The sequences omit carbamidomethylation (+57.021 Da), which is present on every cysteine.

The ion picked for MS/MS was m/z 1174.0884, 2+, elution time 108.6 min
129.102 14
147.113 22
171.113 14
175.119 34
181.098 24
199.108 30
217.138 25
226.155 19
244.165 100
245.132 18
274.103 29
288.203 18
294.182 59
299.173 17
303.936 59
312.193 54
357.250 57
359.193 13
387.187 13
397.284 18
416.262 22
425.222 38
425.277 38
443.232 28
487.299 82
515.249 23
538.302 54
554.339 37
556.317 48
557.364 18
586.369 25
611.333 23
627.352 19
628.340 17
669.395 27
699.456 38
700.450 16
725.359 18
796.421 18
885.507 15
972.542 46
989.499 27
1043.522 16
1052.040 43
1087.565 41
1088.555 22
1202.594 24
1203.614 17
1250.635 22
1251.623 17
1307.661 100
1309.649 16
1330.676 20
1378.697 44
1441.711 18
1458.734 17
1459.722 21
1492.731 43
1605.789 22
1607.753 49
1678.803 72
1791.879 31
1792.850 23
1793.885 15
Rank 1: SEGLQLNFQQNVDDAMTVLPK
Posterior probability: 99%
Not ruled out: n/a
Mods: none | Formula: C101H163N27O35S | Theoretical neutral mass: 2346.1526 Da | Precursor mass error: +4.1 ppm | Share of listed intensity explained: 26% | Bond coverage: 14 of 20 | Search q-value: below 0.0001 | Protein match: Ubiquitin carboxyl-terminal hydrolase MINDY-1 (Mindy1, Q76LS9) | Organism: Mus musculus | Observed mass: 2346.162 Da
Assignments:
129.102	y1-H2O
147.113	y1
226.155	y2-H2O
244.165	y2
274.103	b3
299.173	int GLQ
357.250	y3
359.193	a4
387.187	b4
515.249	b5
557.364	y5
628.340	b6
725.359	b7-NH3
989.499	y9
1088.555	y10
1202.594	y11
1330.676	y12
1441.711	y13-NH3
1458.734	y13
1605.789	y14

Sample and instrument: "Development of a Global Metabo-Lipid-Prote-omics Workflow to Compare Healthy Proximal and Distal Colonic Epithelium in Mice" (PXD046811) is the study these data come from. Sample origin: Mus musculus. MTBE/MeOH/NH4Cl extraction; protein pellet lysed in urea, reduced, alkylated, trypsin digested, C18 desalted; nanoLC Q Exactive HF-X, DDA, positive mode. Recorded for this sample: genotype: wild type; health: healthy. Digestion protease: trypsin. Fragment spectra were generated by HCD and measured on Q Exactive HF-X.